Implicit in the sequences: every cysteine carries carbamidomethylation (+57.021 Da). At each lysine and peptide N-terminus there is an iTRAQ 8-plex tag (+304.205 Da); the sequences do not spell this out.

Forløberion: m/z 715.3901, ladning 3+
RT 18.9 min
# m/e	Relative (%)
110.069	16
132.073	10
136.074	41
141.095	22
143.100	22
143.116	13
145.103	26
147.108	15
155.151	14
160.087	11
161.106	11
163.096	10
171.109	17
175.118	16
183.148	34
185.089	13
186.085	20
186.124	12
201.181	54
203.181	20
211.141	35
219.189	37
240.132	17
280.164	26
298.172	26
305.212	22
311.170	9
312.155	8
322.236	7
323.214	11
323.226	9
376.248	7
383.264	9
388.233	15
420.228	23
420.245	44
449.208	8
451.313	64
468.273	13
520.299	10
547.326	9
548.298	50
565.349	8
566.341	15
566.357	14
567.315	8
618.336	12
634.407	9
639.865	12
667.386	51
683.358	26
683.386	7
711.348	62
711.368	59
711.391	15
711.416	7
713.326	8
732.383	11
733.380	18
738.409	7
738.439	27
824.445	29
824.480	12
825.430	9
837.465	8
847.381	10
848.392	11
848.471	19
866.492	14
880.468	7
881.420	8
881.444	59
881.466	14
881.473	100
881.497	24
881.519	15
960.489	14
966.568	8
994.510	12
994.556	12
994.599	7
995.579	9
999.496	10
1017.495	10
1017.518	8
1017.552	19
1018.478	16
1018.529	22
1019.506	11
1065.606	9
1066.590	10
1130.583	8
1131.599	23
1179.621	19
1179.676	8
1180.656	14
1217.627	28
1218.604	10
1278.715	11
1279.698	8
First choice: DQYIGIANVQATDK
Posterior probability: 0.99
Also possible: none found
Modified residues: only the fixed ones
Chemical formula: C80[13C]14H154N24[15N]2O30
Calculated monoisotopic mass: 2143.1735 Da
Share of listed intensity explained: 29%
Backbone bonds with an ion: 13 of 13
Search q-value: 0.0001
Source protein: GH10 domain-containing protein (Ahy_A06g030778, A0A445CXK2)
Location: 320-333
Organism: Arachis hypogaea
Observed mass: 2143.148 Da
Residues whose order the peaks leave open: none
What each peak is: 451.313 is y1 | 711.368 is b3 | 667.386 is y3 | 548.298 is b2 | 420.245 is b1 | 136.074 is Imm-Y | 824.445 is b4 | 738.439 is y4 | 683.358 is a3 | 305.212 is tag ion | 848.471 is y5-H2O | 1179.621 is b8 | 566.341 is y2 | 866.492 is y5 | 881.466 is b5 | 994.556 is b6 | 1278.715 is b9 | 520.299 is a2 | 1065.606 is b7 | 567.315 is y8-NH3 2+

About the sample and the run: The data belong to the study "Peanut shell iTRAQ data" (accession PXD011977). The sample was obtained from Arachis hypogaea. Sample conditions: run type: fraction series; material: shell; extract: high-pH reversed-phase peptide fraction; itraq channels: mixed treatment conditions. Digestion: trypsin. Recorded on TripleTOF 5600.